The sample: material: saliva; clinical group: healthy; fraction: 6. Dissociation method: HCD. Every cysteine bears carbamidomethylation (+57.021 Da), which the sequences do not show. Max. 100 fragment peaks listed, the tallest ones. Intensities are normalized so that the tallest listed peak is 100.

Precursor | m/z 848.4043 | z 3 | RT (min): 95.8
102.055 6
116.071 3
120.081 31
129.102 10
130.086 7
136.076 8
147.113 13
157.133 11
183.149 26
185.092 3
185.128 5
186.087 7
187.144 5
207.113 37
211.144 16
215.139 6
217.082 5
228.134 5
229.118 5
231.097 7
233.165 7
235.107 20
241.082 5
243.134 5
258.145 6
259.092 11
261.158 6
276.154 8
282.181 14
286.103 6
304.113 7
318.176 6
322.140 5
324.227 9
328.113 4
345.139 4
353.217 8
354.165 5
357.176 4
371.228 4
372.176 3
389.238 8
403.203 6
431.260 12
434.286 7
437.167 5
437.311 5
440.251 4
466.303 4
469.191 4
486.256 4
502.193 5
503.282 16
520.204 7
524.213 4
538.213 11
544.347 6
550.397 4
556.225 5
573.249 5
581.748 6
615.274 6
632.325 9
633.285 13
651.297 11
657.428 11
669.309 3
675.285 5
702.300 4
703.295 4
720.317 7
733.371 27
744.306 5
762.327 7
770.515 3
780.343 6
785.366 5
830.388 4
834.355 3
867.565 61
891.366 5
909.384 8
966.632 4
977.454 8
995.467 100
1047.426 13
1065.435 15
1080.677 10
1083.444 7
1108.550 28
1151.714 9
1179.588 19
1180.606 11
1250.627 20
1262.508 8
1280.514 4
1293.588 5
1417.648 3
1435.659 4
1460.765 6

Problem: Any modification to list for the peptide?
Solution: No.

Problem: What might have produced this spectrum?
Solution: SFSDTLEESSPIAAIFDTENLEK (confidence 0.99)

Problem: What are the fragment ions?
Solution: 995.467 -> y8; 207.113 -> a2; 120.081 -> immonium F; 1108.550 -> y9; 733.371 -> y6; 183.149 -> int(PI-CO); 1250.627 -> y11; 235.107 -> b2; 1179.588 -> y10; 211.144 -> int(PI); 503.282 -> y4; 1065.435 -> b10-H2O; 282.181 -> int(PIA); 147.113 -> y1; 633.285 -> b6-H2O; 651.297 -> b6; 538.213 -> b5; 259.092 -> int(EE); 157.133 -> int(IA-CO); 129.102 -> y1-H2O; 632.325 -> y5; 276.154 -> y2; 353.217 -> int(PIAA); 909.384 -> b8; 977.454 -> y8-H2O; 389.238 -> y3; 520.204 -> b5-H2O; 762.327 -> b7-H2O; 130.086 -> y1-NH3; 1083.444 -> b10; 231.097 -> int(TE); 304.113 -> int(SDT); 233.165 -> int(IF-CO); 102.055 -> immonium E; 1460.765 -> y13; 780.343 -> b7; 261.158 -> int(IF); 215.139 -> int(TL); 286.103 -> int(SDT-H2O); 258.145 -> y2-H2O; 217.082 -> int(DT); 185.128 -> int(IA); 891.366 -> b8-H2O; 354.165 -> int(LEE-H2O); 322.140 -> b3; 243.134 -> int(LE); 1293.588 -> b12; 187.144 -> int(TL-CO); 228.134 -> int(NL); 437.167 -> b4; 241.082 -> int(EE-H2O); 1435.659 -> b14; 830.388 -> y7-H2O; 357.176 -> int(ENL); 486.256 -> y4-NH3; 345.139 -> int(TEN); 371.228 -> y3-H2O; 466.303 -> int(PIAAI); 1417.648 -> b14-H2O; 185.092 -> int(SP); 372.176 -> int(LEE)